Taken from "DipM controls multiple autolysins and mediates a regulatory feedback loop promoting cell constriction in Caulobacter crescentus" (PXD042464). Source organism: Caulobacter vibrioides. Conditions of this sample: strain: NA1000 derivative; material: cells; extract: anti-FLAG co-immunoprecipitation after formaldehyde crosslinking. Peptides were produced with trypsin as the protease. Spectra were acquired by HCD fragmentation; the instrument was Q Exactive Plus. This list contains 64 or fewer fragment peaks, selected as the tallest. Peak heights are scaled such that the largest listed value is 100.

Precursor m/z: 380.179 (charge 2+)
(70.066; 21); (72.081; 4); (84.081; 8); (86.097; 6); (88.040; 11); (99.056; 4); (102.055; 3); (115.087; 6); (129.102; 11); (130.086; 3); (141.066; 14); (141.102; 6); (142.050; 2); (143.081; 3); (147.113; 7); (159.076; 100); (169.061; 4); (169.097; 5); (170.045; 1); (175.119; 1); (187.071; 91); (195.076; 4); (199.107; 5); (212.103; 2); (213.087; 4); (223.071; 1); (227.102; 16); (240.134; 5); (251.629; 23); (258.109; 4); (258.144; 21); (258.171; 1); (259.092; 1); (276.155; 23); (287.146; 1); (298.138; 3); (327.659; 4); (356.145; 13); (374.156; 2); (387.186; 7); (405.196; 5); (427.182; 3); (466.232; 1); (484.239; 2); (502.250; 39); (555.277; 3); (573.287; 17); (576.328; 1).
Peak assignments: 147.113 [y1 +K]; 276.155 [y2 +E]; 405.196 [y3 +E]; 502.250 [y4 +P]; 251.629 [y4^2+]; 573.287 [y5 +A]; 287.146 [y5^2+]; 187.071 [b2 +DA]; 258.109 [b3 +A]; 129.102 [y1-H2O]; 130.086 [y1-NH3]; 258.144 [y2-H2O]; 387.186 [y3-H2O]; 484.239 [y4-H2O]; 555.277 [y5-H2O]; 169.061 [b2-H2O]; 88.040 [a1]; 159.076 [a2]; 115.087 [internal AA-CO]; 141.102 [internal AP-CO]; 143.081 [internal AA]; 169.097 [internal AP]; 199.107 [internal PE-CO]; 227.102 [internal PE]; 240.134 [internal AAP]; 259.092 [internal EE]; 298.138 [internal APE]; 356.145 [internal PEE]; 427.182 [internal APEE]; 70.066 [imm. P]; 84.081 [imm. K-NH3]; 102.055 [imm. E]
First choice: DAAPEEK - 99%
Mods: none
Elemental formula: C31H50N8O14
Species: Caulobacter vibrioides
Precursor neutral mass: 758.343 Da
Peptide ends: one end was not made by the enzyme
Order not fixed by the main ion series: D1-A2